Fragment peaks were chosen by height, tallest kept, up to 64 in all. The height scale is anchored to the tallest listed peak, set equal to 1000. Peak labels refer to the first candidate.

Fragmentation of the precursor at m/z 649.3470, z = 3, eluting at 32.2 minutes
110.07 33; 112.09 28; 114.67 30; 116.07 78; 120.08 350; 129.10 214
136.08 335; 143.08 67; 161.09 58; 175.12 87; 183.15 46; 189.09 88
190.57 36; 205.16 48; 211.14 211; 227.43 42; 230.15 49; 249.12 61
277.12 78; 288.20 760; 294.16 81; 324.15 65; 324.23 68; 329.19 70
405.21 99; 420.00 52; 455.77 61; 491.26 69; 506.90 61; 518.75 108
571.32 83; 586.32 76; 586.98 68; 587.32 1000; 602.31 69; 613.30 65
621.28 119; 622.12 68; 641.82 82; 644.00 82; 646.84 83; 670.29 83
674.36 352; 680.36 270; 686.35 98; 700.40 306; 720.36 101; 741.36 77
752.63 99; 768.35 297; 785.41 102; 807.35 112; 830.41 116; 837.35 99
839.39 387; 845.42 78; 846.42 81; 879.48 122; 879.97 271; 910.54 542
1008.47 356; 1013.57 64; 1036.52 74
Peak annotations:
175.12,y1 +R
288.20,y2 +L
587.32,y5 +PSD
294.16,y5^2+
700.40,y6 +L
910.54,y8 +PL
455.77,y8^2+
879.48,y15^2+
189.09,b2 +ST
670.29,b6
807.35,b7 +H
518.75,b9^2+ +TK
680.36,b12^2+ +PLL
161.09,a2
183.15,internal PL-CO
211.14,internal PL
230.15,internal TK
324.15,internal WH
324.23,internal PLL
110.07,immonium H
112.09,immonium R-NH3
First choice: STGTWHHTKPLLPSDLR
How sure: very high
Also possible: none close
PTMs: none
Precursor error: +1.1 ppm
Taxon: Homo sapiens
Precursor neutral mass: 1945.019 Da
Residues the ladder does not order: S1-T2, G3-H6, T8-K9, P10-L11, P13-D15

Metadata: Species sampled: Homo sapiens. The enzyme used for digestion was trypsin. The peptide ions were fragmented by HCD.